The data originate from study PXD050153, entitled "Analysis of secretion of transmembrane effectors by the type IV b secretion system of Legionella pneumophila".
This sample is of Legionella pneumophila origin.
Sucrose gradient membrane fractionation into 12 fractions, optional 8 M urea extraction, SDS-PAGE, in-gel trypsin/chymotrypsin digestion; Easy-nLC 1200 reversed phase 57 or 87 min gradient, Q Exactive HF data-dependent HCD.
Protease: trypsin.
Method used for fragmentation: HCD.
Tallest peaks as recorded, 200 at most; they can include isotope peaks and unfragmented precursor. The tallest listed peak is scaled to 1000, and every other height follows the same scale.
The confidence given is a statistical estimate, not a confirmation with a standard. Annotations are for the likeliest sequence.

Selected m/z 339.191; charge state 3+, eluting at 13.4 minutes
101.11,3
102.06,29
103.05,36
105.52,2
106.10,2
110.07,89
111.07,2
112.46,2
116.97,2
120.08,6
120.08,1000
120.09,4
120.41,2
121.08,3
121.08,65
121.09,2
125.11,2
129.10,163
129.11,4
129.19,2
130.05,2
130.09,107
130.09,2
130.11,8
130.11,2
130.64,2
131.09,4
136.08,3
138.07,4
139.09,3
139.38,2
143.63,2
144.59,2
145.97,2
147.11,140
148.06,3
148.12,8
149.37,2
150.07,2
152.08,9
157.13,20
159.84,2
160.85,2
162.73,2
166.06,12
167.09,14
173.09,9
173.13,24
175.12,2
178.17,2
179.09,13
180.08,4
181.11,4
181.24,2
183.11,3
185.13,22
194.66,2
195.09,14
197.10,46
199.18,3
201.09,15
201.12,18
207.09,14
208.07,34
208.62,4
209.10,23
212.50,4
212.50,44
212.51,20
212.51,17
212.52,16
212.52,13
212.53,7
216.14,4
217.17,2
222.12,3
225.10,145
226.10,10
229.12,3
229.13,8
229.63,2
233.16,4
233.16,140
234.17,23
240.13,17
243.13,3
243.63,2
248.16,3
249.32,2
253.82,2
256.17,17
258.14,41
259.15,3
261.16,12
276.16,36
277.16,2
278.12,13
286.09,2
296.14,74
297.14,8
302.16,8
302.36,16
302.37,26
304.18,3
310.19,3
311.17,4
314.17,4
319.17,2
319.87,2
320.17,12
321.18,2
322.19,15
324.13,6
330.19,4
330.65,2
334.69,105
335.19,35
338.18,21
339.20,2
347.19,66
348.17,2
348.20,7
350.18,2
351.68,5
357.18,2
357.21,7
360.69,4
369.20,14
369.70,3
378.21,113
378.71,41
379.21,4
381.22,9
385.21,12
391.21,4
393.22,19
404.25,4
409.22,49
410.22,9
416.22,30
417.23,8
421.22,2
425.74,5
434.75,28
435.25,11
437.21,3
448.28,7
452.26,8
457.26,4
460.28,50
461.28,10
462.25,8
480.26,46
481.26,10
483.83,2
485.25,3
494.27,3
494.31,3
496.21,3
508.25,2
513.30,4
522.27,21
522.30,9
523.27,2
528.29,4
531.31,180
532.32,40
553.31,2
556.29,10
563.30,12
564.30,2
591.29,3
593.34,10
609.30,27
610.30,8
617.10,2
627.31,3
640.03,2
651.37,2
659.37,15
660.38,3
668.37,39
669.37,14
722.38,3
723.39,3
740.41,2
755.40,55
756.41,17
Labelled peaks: 147.11 -> y1, 276.16 -> y2, 347.19 -> y3, 460.28 -> y4, 531.31 -> y5, 668.37 -> y6, 334.69 -> y6²⁺, 755.40 -> y7, 378.21 -> y7²⁺, 434.75 -> y8²⁺, 261.16 -> b2, 485.25 -> b4, 243.13 -> b4²⁺, 556.29 -> b5, 740.41 -> b7, 129.10 -> y1-H2O, 130.09 -> y1-NH3, 258.14 -> y2-H2O, 513.30 -> y5-H2O, 369.20 -> y7-H2O²⁺, 425.74 -> y8-H2O²⁺, 651.37 -> b6-H2O, 233.16 -> a2, 457.26 -> a4, 528.29 -> a5, 157.13 -> internal AL-CO, 173.09 -> internal AE-CO, 173.13 -> internal IS-CO, 181.11 -> internal HA-CO, 183.11 -> internal IS-H2O, 185.13 -> internal AL, 197.10 -> internal SH-CO, 201.09 -> internal AE, 201.12 -> internal IS, 207.09 -> internal SH-H2O, 209.10 -> internal HA, 225.10 -> internal SH, 256.17 -> internal ALA, 278.12 -> internal SHA-H2O, 296.14 -> internal SHA, 314.17 -> internal LAE, 320.17 -> internal ISH-H2O, 322.19 -> internal HAL, 338.18 -> internal ISH, 385.21 -> internal ALAE, 393.22 -> internal HALA, 409.22 -> internal ISHA, 101.11 -> Imm-K, 102.06 -> Imm-E, 110.07 -> Imm-H, 120.08 -> Imm-F, 111.07 -> Imm-H iso1, 148.12 -> y1 iso1, 226.10 -> internal SH iso1, 234.17 -> a2 iso1, 259.15 -> y2-H2O iso1, 277.16 -> y2 iso1, 297.14 -> internal SHA iso1, 321.18 -> internal ISH-H2O iso1, 335.19 -> y6²⁺ iso1, 348.20 -> y3 iso1, 369.70 -> y7-H2O²⁺ iso1, 378.71 -> y7²⁺ iso1, 379.21 -> y7²⁺ iso2, 410.22 -> internal ISHA iso1, 435.25 -> y8²⁺ iso1, 461.28 -> y4 iso1, 532.32 -> y5 iso1, 669.37 -> y6 iso1, 756.41 -> y7 iso1
Putative peptide: FISHALAEK (prob. 99%)
Calculated mass: 1014.5498 Da; Cleavages seen: 8 of 8; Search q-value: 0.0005; Neutral mass: 1014.551 Da; Stretches of unproven order: none